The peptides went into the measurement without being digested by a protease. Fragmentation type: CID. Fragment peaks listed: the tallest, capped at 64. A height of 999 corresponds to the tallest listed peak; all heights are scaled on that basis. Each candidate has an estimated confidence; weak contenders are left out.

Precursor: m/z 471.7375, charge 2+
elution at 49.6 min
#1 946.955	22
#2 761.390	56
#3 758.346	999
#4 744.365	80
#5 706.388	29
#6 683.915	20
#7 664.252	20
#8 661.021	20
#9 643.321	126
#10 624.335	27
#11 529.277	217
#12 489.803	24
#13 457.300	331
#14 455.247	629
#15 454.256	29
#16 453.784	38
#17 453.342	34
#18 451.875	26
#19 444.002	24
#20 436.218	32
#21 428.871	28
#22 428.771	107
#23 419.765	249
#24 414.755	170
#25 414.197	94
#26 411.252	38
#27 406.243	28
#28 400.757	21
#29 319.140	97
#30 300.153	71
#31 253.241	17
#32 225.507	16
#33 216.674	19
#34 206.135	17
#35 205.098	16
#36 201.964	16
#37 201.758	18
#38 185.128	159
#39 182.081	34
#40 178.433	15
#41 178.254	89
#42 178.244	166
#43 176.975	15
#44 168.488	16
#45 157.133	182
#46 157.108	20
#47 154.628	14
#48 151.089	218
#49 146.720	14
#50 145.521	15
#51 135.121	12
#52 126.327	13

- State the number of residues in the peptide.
  It contains 8 residues.

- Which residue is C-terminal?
  Y = tyrosine.

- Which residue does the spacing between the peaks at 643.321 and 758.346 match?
  Gap 115.025: aspartate (D), residue mass 115.027.

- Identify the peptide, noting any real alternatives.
  AIDNPLHY
Estimated confidence: firm

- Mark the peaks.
  a2 = 157.133, y1 = 182.081, b2 = 185.128, b3 = 300.153, y2 = 319.140, b4 = 414.197, y7^2+ = 436.218, y4 = 529.277, b6 = 624.335, y5 = 643.321, b7-NH3 = 744.365, y6 = 758.346, b7 = 761.390

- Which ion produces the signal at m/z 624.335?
  m/z 624.335 = b6; the first 6 residues (AIDNPL), charge 1+.

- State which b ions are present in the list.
  b2, b3, b4, b6 and b7.

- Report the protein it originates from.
  CCR4-NOT transcription complex subunit 1 (CNOT1, A5YKK6), residues 94 to 101.

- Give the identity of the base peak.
  Peak m/z 758.346 -> y6: the last 6 residues (DNPLHY), charge 1+.